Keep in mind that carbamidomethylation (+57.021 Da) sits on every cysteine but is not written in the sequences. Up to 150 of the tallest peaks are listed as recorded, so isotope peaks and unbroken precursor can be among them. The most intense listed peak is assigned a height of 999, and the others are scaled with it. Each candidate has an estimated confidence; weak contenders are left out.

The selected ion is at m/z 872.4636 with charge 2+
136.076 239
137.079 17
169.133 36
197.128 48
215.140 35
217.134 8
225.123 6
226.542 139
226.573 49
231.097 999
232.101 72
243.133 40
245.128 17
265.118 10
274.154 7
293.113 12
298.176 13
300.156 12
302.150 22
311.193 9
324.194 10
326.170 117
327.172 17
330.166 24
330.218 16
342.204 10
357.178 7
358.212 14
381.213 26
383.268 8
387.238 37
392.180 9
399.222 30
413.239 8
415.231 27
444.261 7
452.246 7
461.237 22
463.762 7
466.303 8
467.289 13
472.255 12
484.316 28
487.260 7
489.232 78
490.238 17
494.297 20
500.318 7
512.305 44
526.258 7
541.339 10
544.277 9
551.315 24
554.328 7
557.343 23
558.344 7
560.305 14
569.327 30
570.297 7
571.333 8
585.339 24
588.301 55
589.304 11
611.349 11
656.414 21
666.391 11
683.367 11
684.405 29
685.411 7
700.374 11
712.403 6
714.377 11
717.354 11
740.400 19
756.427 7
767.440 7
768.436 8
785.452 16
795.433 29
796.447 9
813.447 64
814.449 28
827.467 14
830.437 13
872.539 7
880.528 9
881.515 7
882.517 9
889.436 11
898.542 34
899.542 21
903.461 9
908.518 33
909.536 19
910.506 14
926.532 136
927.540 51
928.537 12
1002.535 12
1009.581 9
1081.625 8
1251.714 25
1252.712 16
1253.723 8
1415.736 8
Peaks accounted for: y2+ 231.097, y3+ 330.166, b2+ 243.133, b3+ 342.204, b4+ 399.222, b5+ 512.305, b6+ 569.327, b8+ 813.447, b9+ 926.532, b2-H2O+ 225.123, b3-H2O+ 324.194, b4-H2O+ 381.213, b5-H2O+ 494.297, b6-H2O+ 551.315, b8-H2O+ 795.433, b9-H2O+ 908.518, a2+ 215.140, a8+ 785.452, a9+ 898.542, int. PV-CO 169.133, int. PV 197.128, int. PF-CO 217.134, int. PF 245.128, int. EY-CO 265.118, int. EY 293.113, int. GPF 302.150, int. PVE 326.170, int. PFI 358.212, int. VEY 392.180, int. LGPF 415.231, int. PVEY 489.232, int. PFIPV 554.328, int. PVEYV 588.301, imm Y 136.076, imm Y M+1 137.079, y2+ M+1 232.101, int. PVE M+1 327.172, int. PVEY M+1 490.238, int. PVEYV M+1 589.304, b8+ M+1 814.449, a9+ M+1 899.542, b9+ M+1 927.540, b9+ M+2 928.537
Peptide matches:
1. EIVGLGPFIPVEYVPD, almost certain
Calculated monoisotopic mass: 1742.9131 Da
Precursor error: -0.3 ppm
Explained intensity: 74%
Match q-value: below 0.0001
Protein match: ABC-type dipeptide transport system, periplasmic component (Ferpe_1837, H9UEE5)

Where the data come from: Organism(s): Fervidobacterium pennivorans DSM 9078. Sample conditions: strain: DSM 9078; genome: CP003260. Digested with trypsin. The spectra were recorded on Orbitrap Exploris 480.